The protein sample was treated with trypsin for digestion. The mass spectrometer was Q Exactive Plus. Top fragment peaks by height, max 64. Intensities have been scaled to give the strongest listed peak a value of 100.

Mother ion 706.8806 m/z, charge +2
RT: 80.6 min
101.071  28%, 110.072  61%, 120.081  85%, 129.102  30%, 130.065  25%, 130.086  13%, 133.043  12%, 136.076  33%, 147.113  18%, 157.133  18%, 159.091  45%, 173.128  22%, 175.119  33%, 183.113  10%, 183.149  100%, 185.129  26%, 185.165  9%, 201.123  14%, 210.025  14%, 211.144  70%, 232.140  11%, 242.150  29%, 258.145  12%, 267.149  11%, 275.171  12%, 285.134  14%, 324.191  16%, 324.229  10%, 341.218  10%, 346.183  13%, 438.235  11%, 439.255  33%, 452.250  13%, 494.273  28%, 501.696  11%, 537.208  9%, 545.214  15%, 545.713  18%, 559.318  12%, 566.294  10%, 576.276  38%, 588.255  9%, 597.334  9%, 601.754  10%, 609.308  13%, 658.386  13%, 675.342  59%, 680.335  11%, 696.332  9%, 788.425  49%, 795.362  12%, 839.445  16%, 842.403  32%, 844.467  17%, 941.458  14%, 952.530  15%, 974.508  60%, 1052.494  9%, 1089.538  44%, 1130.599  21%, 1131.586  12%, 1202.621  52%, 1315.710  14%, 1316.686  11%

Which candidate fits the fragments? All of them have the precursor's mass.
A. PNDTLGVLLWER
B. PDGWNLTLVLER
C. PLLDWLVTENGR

C, namely PLLDWLVTENGR. Tally of matched b and y ions: 2 for A, 2 for B and 13 for C.

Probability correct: 99%
Marked peaks:
- a2, 183.149
- b2, 211.144
- y8, 974.508
- y6, 675.342
- y10, 1202.621
- y7, 788.425
- immonium W, 159.091
- y9, 1089.538
- y5, 576.276
- y1, 175.119
- b4, 439.255
- internal-VT-CO, 173.128
- y11, 1315.710
- internal-VT, 201.123
- y3, 346.183
- y2, 232.140
- b3, 324.229
- internal-VT-H2O, 183.113